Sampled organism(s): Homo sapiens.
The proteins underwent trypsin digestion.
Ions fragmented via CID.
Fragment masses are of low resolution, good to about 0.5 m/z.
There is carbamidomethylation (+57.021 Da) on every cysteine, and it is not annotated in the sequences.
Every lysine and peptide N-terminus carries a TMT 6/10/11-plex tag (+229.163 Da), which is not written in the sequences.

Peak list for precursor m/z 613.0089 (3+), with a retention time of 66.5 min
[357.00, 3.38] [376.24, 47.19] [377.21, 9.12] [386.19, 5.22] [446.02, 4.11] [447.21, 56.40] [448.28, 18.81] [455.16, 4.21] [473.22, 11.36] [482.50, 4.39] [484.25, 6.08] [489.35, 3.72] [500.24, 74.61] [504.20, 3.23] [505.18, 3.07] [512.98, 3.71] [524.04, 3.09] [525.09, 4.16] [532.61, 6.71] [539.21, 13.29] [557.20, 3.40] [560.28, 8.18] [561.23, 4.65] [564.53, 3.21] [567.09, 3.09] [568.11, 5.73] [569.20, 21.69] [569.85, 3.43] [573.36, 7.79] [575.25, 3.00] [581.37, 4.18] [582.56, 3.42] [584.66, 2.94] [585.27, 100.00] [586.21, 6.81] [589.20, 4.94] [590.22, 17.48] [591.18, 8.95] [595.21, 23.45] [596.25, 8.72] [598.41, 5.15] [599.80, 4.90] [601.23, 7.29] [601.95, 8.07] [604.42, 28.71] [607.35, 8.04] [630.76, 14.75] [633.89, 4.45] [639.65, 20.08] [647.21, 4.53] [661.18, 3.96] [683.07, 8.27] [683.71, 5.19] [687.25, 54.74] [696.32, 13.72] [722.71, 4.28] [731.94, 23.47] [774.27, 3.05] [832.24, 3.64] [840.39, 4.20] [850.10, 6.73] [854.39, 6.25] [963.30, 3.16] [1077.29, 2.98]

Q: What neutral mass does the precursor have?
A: 1836.005 Da; that is (m/z − 1.00728) times 3.

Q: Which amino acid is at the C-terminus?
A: K, lysine.

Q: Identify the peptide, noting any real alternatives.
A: FDDLENLNSLAK (confidence 99%)

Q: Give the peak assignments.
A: 447.21 [y2]; 687.25 [b10-H2O^2+]; 376.24 [y1]; 639.65 [b9^2+]; 448.28 [y2 M+1]; 696.32 [b10^2+]; 539.21 [b7^2+]; 473.22 [b6-H2O^2+]; 560.28 [y3]; 963.30 [b6]

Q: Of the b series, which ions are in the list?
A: b6, b7, b9 and b10.

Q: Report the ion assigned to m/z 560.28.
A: You are looking at y3 at m/z 560.28, which corresponds to the last 3 residues (LAK), charge 1+.

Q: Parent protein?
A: InaD-like protein (PATJ, Q8NI35), residues 970 to 981.